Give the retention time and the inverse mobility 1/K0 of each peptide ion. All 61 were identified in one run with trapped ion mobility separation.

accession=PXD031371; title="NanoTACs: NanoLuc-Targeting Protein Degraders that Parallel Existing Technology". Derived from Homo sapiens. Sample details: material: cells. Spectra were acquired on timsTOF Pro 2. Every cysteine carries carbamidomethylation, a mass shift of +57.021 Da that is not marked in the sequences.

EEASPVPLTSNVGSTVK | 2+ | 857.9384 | 66.0 min | 1.058
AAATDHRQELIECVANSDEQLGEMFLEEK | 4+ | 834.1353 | 105.1 min | 1.017
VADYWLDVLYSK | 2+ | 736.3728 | 102.6 min | 0.991
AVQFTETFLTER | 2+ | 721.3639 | 85.3 min | 0.993
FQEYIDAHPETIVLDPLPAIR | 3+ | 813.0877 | 100.9 min | 0.934
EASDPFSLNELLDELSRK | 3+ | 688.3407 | 109.1 min | 0.901
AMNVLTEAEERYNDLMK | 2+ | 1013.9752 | 96.9 min | 1.209
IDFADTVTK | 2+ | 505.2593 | 59.3 min | 0.808
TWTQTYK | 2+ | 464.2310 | 37.3 min | 0.782
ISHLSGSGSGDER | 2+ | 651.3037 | 11.8 min | 0.922
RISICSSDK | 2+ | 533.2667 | 13.9 min | 0.836
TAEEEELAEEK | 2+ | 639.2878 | 40.5 min | 0.896
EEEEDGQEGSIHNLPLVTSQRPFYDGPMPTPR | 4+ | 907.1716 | 90.6 min | 1.023
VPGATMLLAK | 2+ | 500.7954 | 64.6 min | 0.810
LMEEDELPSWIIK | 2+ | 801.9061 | 99.9 min | 1.012
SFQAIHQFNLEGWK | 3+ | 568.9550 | 86.7 min | 0.782
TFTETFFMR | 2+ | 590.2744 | 86.2 min | 0.897
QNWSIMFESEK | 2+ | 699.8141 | 82.9 min | 0.951
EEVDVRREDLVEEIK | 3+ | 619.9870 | 64.2 min | 0.858
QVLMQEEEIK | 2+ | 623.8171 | 55.5 min | 0.927
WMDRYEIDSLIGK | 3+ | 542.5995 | 89.5 min | 0.783
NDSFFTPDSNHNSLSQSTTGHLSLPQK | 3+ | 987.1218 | 76.0 min | 1.061
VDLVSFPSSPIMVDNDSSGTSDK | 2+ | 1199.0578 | 97.3 min | 1.239
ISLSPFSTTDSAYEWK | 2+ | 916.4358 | 95.0 min | 1.156
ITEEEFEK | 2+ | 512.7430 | 43.4 min | 0.821
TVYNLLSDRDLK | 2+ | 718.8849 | 68.8 min | 0.998
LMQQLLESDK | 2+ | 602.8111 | 62.9 min | 0.917
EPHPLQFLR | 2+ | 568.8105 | 63.6 min | 0.866
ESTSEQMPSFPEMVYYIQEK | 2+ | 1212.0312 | 104.5 min | 1.229
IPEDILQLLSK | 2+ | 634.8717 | 102.6 min | 0.919
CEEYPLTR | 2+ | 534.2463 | 42.8 min | 0.855
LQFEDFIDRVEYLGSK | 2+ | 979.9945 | 104.6 min | 1.140
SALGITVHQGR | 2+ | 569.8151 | 39.7 min | 0.890
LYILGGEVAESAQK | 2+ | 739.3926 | 75.3 min | 1.020
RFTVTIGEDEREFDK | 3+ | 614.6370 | 63.2 min | 0.890
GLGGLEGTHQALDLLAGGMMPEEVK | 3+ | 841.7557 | 102.5 min | 1.077
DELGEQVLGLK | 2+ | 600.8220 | 81.4 min | 0.901
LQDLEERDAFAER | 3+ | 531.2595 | 55.8 min | 0.801
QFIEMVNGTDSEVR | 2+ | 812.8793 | 72.6 min | 1.009
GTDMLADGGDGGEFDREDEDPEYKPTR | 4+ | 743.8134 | 66.5 min | 0.939
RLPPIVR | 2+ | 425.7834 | 39.1 min | 0.827
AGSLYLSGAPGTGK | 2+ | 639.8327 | 54.5 min | 0.922
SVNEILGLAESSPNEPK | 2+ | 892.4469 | 84.6 min | 1.066
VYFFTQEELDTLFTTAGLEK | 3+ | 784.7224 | 114.5 min | 1.010
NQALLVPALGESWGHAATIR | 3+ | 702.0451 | 92.8 min | 1.004
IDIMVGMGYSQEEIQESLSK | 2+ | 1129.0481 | 100.3 min | 1.244
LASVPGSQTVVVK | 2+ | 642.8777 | 56.6 min | 0.924
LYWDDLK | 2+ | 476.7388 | 74.8 min | 0.812
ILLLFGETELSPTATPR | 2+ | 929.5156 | 102.4 min | 1.132
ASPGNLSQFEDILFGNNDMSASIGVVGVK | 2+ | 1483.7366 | 112.6 min | 1.391
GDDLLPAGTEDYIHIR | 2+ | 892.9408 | 87.6 min | 1.120
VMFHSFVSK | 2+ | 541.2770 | 52.9 min | 0.865
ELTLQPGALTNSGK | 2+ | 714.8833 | 67.4 min | 0.988
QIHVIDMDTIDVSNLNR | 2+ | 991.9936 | 88.0 min | 1.124
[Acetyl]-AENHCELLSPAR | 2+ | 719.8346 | 54.4 min | 0.957
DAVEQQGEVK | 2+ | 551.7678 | 15.8 min | 0.828
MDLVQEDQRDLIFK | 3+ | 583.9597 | 82.7 min | 0.822
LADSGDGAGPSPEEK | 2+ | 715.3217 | 34.6 min | 0.932
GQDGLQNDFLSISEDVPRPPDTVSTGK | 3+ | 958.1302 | 97.0 min | 0.991
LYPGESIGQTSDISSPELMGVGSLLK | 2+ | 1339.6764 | 105.0 min | 1.312
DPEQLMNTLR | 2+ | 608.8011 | 76.8 min | 0.895